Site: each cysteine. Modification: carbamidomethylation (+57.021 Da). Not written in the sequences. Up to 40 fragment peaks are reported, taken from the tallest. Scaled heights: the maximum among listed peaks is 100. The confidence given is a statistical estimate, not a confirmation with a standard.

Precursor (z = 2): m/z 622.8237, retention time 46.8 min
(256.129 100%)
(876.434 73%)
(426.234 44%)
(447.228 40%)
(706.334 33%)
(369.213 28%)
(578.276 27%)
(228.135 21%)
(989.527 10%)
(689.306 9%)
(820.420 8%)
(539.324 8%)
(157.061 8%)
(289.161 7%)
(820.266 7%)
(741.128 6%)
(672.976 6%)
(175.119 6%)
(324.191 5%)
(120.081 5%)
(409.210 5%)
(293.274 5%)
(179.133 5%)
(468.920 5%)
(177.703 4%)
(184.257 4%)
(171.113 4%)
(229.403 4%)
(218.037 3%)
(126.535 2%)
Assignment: [Acetyl]-NVIGLQMGTNR - 0.99
Modifications: acetylation on the N-terminus | Calculated monoisotopic mass: 1243.6343 Da | Intensity explained: 86% | Backbone bonds with an ion: 9 of 10 | Organism: Homo sapiens | Precursor neutral mass: 1243.633 Da | Stretches of unproven order: G8-T9
Peak labels: b1 at 157.061; internal IG at 171.113; y1 at 175.119; a2 at 228.135; b2 at 256.129; y2 at 289.161; b3 at 369.213; b4-NH3 at 409.210; b4 at 426.234; y4 at 447.228; b5 at 539.324; y5 at 578.276; y6-NH3 at 689.306; y6 at 706.334; y8 at 876.434; y9 at 989.527

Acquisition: The sample under study is from Homo sapiens. Digested with trypsin. Ions fragmented via HCD.